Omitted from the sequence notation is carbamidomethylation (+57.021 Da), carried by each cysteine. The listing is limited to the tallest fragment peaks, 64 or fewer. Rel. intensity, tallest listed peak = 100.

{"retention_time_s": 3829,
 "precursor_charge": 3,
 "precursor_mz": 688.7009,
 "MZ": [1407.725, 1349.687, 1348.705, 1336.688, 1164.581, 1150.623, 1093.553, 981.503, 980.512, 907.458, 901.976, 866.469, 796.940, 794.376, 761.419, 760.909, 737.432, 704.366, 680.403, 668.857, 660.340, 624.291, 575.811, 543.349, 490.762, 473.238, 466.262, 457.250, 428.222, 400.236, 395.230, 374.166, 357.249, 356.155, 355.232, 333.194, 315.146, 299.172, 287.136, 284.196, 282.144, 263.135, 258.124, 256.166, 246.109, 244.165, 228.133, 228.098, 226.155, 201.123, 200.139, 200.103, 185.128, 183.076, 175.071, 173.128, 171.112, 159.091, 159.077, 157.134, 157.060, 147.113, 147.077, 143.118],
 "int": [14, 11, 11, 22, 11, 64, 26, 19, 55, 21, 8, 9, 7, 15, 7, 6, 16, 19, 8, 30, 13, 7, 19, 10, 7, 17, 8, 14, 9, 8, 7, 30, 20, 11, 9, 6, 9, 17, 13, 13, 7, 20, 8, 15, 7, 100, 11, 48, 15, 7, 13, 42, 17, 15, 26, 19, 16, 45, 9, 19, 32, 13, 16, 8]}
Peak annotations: {"143.12": "int. VA-CO", "147.08": "a2", "147.11": "y1", "157.06": "b2-H2O", "157.13": "int. AL-CO", "159.08": "int. SA", "159.09": "imm(W)", "171.11": "int. VA", "175.07": "b2", "185.13": "int. AL", "200.10": "int. AQ", "200.14": "int. QV-CO", "226.16": "y2-H2O", "228.10": "b3-H2O", "228.13": "int. QV", "244.17": "y2", "246.11": "b3", "256.17": "int. ALA", "258.12": "int. AW", "284.20": "int. VAL", "287.14": "int. SAQ", "299.17": "int. AQV", "315.15": "int. AWG", "355.23": "int. VALA", "356.16": "b4-H2O", "357.25": "y3", "374.17": "b4", "473.24": "b5", "490.76": "y9(2+)", "543.35": "y5", "575.81": "y11(2+)", "660.34": "y12-NH3(2+)", "668.86": "y12(2+)", "680.40": "y6", "704.37": "y13(2+)", "737.43": "y7", "760.91": "y14(2+)", "866.47": "y8", "901.98": "b18-H2O(2+)", "980.51": "y9", "1150.62": "y11", "1336.69": "y12", "1407.73": "y13"}
Candidate: SSAQVALAWGINEGHSVLPK, probability 99%
Share of listed intensity explained: 78%
Cleavages seen: 16 of 19
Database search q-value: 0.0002
Source protein: D-xylose reductase [NAD(P)H] (ASPBRDRAFT_174976, A0A1L9UR43)
Protein positions: 238-257

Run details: Taxonomy: Aspergillus brasiliensis CBS 101740. Experimental condition: strain: CBS 101740; material: conidia; treatment: pulsed light; dose: 1.24 J/cm2. Digested with trypsin. The data come from Q Exactive HF.